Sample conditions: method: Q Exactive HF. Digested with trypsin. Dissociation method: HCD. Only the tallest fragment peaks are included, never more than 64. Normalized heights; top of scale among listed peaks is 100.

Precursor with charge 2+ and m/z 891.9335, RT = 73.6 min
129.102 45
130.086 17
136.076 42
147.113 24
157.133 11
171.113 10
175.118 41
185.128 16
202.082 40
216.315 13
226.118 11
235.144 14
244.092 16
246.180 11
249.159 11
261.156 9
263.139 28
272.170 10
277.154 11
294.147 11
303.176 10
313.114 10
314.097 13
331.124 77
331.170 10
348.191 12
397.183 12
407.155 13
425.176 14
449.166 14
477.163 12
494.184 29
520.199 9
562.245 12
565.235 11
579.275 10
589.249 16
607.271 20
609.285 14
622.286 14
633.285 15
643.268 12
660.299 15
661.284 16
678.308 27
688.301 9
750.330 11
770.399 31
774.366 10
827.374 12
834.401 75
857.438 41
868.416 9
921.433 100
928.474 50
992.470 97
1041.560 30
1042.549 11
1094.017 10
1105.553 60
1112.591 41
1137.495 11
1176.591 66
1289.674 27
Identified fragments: y(1) +K = 147.11, y(2) +V = 246.18, y(5) +M(diox)AE = 609.29, y(7) +PQ = 834.40, y(8) +S = 921.43, y(9) +A = 992.47, y(10) +L = 1105.55, y(11) +A = 1176.59, y(12) +L = 1289.67, b(2) +SN = 202.08, b(3) +E = 331.12, b(4) +Y = 494.18, b(5) +L = 607.27, b(6) +A = 678.31, y(1)-H2O = 129.10, y(1)-NH3 = 130.09, b(3)-H2O = 313.11, b(3)-NH3 = 314.10, b(4)-NH3 = 477.16, b(6)-H2O = 660.30, b(6)-NH3 = 661.28, b(7)-NH3 = 774.37, a(5) = 579.28, internal-LA-CO = 157.13, internal-LA = 185.13, internal-PQ = 226.12, internal-NE = 244.09, internal-YL-CO = 249.16, internal-YL = 277.15, internal-YLA = 348.19, internal-NEY = 407.16, imm. Y = 136.08
Peptide call: SNEYLALASPQM(diox)AEVK
Estimated confidence: 85%
Modifications: dioxidation on M12
Elemental formula: C76H123N19O28S
Precursor error: +1.1 ppm
Matched intensity: 63%
Bond coverage: 11 of 15
Precursor neutral mass: 1781.852 Da
Order not shown by the fragments: S1-N2, P10-Q11, M12-E14